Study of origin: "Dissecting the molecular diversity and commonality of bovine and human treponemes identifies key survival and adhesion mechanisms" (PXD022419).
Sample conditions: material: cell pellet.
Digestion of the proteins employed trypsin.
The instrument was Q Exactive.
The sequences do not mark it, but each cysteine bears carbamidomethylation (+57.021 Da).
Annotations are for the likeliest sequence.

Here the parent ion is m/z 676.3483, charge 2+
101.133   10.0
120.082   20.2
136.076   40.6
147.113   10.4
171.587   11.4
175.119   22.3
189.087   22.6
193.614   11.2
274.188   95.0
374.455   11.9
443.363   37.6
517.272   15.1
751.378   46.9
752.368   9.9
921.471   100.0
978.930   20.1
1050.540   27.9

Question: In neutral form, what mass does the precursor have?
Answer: Take the m/z, subtract 1.00728, multiply what remains by 2, and you get 1350.682 Da.

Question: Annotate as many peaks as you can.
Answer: y(1) +R 175.119; y(2) +V 274.188; y(5) +AGD 517.272; y(7) +YA 751.378; y(9) +GL 921.471; b(2) +TS 189.087; imm Y 136.076

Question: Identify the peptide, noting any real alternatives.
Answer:
- TSIEGLYAAGDVR 99%